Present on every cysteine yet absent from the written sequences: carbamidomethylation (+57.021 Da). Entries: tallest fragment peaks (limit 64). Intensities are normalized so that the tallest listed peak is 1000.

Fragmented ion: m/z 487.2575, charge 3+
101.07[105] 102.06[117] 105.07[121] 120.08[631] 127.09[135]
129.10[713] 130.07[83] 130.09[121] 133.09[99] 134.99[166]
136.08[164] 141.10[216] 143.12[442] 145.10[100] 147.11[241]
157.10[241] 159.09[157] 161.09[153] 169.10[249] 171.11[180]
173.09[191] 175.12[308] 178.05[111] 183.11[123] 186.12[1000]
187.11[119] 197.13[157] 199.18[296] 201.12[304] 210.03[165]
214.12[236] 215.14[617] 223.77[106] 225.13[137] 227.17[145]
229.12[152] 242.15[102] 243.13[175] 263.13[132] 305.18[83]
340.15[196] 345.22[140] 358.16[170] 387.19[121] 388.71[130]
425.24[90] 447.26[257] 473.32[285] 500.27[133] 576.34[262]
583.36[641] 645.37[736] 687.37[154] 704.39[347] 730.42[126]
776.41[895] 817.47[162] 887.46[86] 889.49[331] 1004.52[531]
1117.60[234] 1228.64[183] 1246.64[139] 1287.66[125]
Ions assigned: 175.12 = y1, 345.22 = y3, 473.32 = y4, 645.37 = y6, 776.41 = y7, 388.71 = y7^2, 889.49 = y8, 1004.52 = y9, 1117.60 = y10, 1246.64 = y11, 214.12 = b2, 1228.64 = b11, 186.12 = a2, 340.15 = internal ELD-H2O, 358.16 = internal ELD, 102.06 = immonium E
Best hit: NVELDIMGDKLGR - confident, 99%
Mods: none; Elemental formula: C61H106N18O21S; Cleavages seen: 10 of 12; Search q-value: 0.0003; Protein: Ribosome biogenesis protein RPF2 (RPF2, P36160); Observed mass: 1458.751 Da; Order not fixed by the main ion series: N1-V2, G8-D9

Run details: Organisms in this study: Chlamydomonas reinhardtii and Saccharomyces cerevisiae. Sample details: material: cell lysate; medium: full medium with 2% glucose; extract: GFP-Trap co-immunoprecipitation, on-bead tryptic digest. For digestion, trypsin was used. The measurements were made on Q Exactive HF. These are deconvoluted peaks, so an ion of higher charge, the precursor included, can appear at its 1+ m/z.